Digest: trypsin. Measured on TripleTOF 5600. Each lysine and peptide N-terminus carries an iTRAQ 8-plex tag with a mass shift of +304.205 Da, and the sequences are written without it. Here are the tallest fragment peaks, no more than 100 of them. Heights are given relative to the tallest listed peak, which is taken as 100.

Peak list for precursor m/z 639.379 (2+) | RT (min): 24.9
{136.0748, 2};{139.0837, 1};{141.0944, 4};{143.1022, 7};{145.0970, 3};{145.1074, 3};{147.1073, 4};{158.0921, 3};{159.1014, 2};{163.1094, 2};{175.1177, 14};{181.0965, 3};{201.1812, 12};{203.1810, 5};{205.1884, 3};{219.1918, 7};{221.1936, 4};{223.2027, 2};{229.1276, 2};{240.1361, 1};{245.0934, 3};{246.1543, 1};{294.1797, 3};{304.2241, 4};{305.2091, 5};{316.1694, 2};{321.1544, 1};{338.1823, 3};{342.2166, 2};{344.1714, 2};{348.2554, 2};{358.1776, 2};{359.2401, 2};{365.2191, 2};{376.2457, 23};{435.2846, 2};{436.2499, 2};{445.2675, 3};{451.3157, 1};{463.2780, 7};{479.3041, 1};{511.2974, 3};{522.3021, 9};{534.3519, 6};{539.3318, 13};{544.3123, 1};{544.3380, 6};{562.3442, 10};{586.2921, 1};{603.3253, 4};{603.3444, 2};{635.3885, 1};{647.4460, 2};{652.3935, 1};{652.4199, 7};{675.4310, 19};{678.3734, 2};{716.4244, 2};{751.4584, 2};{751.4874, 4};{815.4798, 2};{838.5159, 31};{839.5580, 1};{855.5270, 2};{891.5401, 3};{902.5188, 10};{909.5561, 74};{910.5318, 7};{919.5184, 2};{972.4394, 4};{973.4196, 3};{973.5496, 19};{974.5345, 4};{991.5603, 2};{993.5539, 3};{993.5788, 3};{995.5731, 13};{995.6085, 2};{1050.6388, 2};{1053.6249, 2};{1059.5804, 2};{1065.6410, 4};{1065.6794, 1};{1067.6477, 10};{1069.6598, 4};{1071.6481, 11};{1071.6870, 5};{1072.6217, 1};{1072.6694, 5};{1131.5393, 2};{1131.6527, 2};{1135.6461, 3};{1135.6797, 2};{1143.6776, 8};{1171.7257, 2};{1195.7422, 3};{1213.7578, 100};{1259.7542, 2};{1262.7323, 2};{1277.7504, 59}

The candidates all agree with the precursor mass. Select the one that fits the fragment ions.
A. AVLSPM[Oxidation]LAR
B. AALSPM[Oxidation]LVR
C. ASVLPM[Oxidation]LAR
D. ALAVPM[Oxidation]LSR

The answer is ASVLPM[Oxidation]LAR, option C. A count of matched b and y ions gives 8 for A, 3 for B, 12 for C and 3 for D.

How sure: secure
Peak assignments: y(1)-NH3 158.09, y(1) 175.12, y(2)-NH3 229.13, y(2) 246.15, whole tag 305.21, y(3)-NH3 342.22, a(1) 348.26, y(3) 359.24, b(1) 376.25, a(2) 435.28, b(2)-H2O 445.27, b(2) 463.28, a(3) 534.35, b(3)-H2O 544.34, b(3) 562.34, y(5)-NH3 586.29, y(5) 603.33, b(4) 675.43, y(6) 716.42, y(7) 815.48, y(8)-CH4SO 838.52, y(8) 902.52, b(6) 919.52, precursor 1277.75